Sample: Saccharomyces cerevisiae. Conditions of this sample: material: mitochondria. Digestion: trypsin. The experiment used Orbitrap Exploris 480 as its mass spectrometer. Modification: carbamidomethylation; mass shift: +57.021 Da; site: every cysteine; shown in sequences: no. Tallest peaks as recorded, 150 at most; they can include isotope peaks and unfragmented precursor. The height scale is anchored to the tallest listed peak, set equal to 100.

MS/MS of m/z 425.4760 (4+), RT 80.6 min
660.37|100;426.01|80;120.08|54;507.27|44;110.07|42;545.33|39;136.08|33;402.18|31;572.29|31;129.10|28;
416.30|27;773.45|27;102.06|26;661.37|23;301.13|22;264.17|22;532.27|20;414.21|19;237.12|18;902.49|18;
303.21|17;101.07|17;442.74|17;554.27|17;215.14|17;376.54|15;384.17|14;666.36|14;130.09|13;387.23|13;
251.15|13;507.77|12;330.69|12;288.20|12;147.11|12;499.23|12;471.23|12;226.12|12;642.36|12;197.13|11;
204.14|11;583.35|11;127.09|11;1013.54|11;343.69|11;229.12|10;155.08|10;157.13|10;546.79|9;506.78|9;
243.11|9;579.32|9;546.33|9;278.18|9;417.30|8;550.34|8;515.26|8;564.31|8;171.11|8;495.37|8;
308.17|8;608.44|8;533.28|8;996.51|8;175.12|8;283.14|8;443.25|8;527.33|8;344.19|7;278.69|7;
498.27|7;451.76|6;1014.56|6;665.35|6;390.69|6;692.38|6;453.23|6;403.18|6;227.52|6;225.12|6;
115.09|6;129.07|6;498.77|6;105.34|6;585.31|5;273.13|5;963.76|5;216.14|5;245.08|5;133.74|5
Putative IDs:
* TYHLGPQEIDEIRK (0.99)
Molecular formula: C75H119N21O24; Monoisotopic mass: 1697.8737 Da; Precursor error: +0.7 ppm; Share of listed intensity explained: 62%; Bonds covered: 9 of 13; Source protein: Large ribosomal subunit protein mL58 (MRPL20, P22354); Residues: 111-124; Taxon: Saccharomyces cerevisiae
Explained peaks:
- 101.07: imm(Q)
- 102.06: imm(E)
- 110.07: imm(H)
- 127.09: GP-CO internal
- 129.10: y1-H2O
- 130.09: y1-NH3
- 136.08: imm(Y)
- 147.11: y1
- 155.08: GP internal
- 171.11: LG internal
- 226.12: PQ internal
- 229.12: ID internal
- 237.12: a2
- 245.08: DE internal
- 251.15: HL internal
- 264.17: y4-H2O++
- 273.13: YH-CO internal
- 283.14: GPQ internal
- 301.13: YH internal
- 303.21: y2
- 330.69: y5++
- 376.54: y9+++
- 384.17: b3-H2O
- 387.23: y6++
- 390.69: b7-NH3++
- 402.18: b3
- 403.18: b3 isotope
- 414.21: YHL internal
- 416.30: y3
- 417.30: y3 isotope
- 442.74: y7-H2O++
- 443.25: y7-H2O++ isotope
- 451.76: y7++
- 506.78: y8-H2O++
- 507.27: y8-NH3++
- 507.77: y8-NH3++ isotope
- 515.26: b4
- 527.33: y4-H2O
- 554.27: b5-H2O
- 564.31: y9++
- 572.29: b5
- 642.36: y5-H2O
- 660.37: y5
- 661.37: y5 isotope
- 773.45: y6
- 902.49: y7
- 1013.54: y8-NH3